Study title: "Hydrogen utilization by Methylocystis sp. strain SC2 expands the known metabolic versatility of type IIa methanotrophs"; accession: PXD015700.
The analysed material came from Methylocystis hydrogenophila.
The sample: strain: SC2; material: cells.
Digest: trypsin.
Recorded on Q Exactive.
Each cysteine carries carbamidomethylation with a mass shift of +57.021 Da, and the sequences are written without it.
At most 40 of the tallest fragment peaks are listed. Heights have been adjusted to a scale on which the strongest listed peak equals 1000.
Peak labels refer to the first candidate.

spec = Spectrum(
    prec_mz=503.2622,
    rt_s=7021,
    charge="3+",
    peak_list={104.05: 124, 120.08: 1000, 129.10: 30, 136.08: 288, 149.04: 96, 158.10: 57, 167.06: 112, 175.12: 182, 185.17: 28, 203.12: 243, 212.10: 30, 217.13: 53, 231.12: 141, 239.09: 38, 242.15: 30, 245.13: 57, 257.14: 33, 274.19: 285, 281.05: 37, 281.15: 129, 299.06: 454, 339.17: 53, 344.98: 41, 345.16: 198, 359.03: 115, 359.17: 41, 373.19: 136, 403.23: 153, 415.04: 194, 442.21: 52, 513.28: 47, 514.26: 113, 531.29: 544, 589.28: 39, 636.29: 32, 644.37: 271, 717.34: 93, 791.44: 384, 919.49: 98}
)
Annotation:
175.12 y1+
274.19 y2+
403.23 y3+
531.29 y4+
644.37 y5+
791.44 y6+
919.49 y7+
231.12 b2+
345.16 b3+
442.21 b4+
589.28 b5+
717.34 b6+
513.28 y4-H2O+
514.26 y4-NH3+
257.14 y4-H2O++
203.12 a2+
212.10 int NP
217.13 int PF-CO
242.15 int LQ
245.13 int PF
359.17 int NPF
373.19 int PFQ
104.05 immonium M
120.08 immonium F
Proposed sequence: MVNPFQFLQEVR (confident, 99%)
PTMs: none
Calculated monoisotopic mass: 1506.7653 Da
Mass error: -0.4 ppm
Share of listed intensity explained: 72%
Bonds covered: 10 of 11
Source protein: Protein translocase subunit SecE (secE, A0A3G8MAY3)
Location: 1-12
Observed mass: 1506.765 Da
Order taken from the database: M1-V2